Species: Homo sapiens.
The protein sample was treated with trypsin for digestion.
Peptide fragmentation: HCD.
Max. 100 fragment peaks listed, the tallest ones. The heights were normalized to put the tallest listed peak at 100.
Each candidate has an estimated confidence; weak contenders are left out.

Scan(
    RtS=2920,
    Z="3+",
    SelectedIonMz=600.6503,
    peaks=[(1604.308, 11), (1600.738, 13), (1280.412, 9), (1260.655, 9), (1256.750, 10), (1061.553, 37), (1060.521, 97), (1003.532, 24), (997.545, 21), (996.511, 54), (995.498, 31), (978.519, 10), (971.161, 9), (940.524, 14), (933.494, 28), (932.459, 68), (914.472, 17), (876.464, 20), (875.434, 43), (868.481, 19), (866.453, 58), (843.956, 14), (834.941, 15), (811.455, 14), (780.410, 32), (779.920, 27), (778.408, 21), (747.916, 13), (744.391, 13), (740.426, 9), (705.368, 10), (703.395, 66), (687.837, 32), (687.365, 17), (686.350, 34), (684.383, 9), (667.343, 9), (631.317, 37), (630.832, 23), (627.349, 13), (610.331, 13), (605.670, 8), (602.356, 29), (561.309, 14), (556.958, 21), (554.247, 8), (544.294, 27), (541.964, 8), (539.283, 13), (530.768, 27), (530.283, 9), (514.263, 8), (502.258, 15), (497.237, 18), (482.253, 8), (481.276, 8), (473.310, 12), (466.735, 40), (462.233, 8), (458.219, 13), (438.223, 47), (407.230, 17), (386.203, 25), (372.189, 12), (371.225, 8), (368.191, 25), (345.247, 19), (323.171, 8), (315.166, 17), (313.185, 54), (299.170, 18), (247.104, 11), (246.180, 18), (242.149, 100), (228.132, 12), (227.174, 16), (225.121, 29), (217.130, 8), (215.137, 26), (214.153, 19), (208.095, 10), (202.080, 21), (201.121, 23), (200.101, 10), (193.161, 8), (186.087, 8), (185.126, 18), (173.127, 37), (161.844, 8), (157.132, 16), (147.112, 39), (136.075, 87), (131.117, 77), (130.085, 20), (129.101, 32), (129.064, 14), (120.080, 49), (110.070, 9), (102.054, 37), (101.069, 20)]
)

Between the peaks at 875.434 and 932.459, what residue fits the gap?
The observed gap, 57.025, agrees with the residue mass of glycine (G), 57.021.

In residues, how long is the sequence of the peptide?
A total of 17 residues.

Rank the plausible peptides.
IQALNSLGAGPFSHM(+15.99)IK, probability 99%

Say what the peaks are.
imm Q = 101.069 | imm H = 110.070 | imm F = 120.080 | internal GA = 129.064 | y1-H2O = 129.101 | y1-NH3 = 130.085 | y1 = 147.112 | internal AL-CO = 157.132 | internal SL-CO = 173.127 | internal AL = 185.126 | internal GAG = 186.087 | internal QA = 200.101 | internal SL = 201.121 | internal NS = 202.080 | a2 = 214.153 | b2-NH3 = 225.121 | internal LN = 228.132 | b2 = 242.149 | internal ALN = 299.170 | b3 = 313.185 | internal LNS = 315.166 | internal NSLG = 372.189 | internal ALNS = 386.203 | y3 = 407.230 | y7^2+ = 438.223 | y8-NH3^2+ = 458.219 | y8^2+ = 466.735 | y9^2+ = 502.258 | y10^2+ = 530.768 | y4 = 544.294 | b6-NH3 = 610.331 | b6 = 627.349 | y12^2+ = 630.832 | y5 = 631.317 | y13^2+ = 687.837 | b7 = 740.426 | y14^2+ = 744.391 | y15^2+ = 779.920 | b8-NH3 = 780.410 | y16-H2O^2+ = 834.941 | b9 = 868.481 | y7 = 875.434 | y8-H2O = 914.472 | y8 = 932.459 | y10 = 1060.521 | y12 = 1260.655